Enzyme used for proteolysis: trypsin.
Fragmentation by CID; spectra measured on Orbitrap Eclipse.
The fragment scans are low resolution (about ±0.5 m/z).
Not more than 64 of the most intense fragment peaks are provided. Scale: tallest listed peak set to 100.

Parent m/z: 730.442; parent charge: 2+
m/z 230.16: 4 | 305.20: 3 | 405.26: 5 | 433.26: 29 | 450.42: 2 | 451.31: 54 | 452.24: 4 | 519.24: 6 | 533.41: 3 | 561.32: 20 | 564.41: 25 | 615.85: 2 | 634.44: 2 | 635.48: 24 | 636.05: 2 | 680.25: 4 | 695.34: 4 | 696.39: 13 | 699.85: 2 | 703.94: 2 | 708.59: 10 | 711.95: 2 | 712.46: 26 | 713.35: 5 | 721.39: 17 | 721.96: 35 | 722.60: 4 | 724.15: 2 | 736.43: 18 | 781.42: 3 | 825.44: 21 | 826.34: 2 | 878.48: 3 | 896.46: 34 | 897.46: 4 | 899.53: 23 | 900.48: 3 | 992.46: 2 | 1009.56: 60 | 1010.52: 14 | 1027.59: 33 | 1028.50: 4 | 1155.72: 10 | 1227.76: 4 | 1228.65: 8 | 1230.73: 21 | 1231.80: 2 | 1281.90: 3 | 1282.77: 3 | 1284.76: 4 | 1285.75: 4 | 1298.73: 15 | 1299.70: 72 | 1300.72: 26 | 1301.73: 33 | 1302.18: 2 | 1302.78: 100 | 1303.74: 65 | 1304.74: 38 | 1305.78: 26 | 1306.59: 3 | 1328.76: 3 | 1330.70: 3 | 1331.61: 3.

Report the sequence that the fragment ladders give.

The precursor, m/z 730.442 with charge state 2+, has neutral mass 1458.869 Da.

From the C-terminus, the y series, with water plus one proton (19.018) as its origin:
y1 451.31: +432.29 = K(+304.21)
y2 564.41: +113.10 = L/I
y3 635.48: +71.07 = A
y4 736.43: +100.95 = T
y5 899.53: +163.10 = Y
y6 1027.59: +128.06 = Q
What is left from the last y ion to MH+: 432.29 = Q with the terminal +304.21

b ions read from the N-terminal end; the starting point is a proton (1.007):
b1 433.26: +432.25 = Q with the terminal +304.21
b2 561.32: +128.06 = Q
b4 825.44: +264.12 = a gap that fits T + Y (order open)
b5 896.46: +71.02 = A
b6 1009.56: +113.10 = L/I
MH+ - H2O - last b ion: 432.31 = K(+304.21)

The assignment is [+304.2071]-QQYTAIK[+304.2071], and calculation gives its mass as 1458.869 Da. Note that the steps do not separate L from I.

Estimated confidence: almost certain
Ions assigned:
* 451.31 = y1
* 564.41 = y2
* 635.48 = y3
* 736.43 = y4
* 899.53 = y5
* 450.42 = y5²⁺
* 1027.59 = y6
* 433.26 = b1
* 561.32 = b2
* 825.44 = b4
* 896.46 = b5
* 1009.56 = b6
* 878.48 = b5-H2O
* 992.46 = b6-NH3
* 405.26 = a1
* 533.41 = a2
* 696.39 = a3
* 721.39 = parent-H2O²⁺
* 452.24 = y1+i
* 826.34 = b4+i
* 897.46 = b5+i
* 900.48 = y5+i
* 1010.52 = b6+i
* 1028.50 = y6+i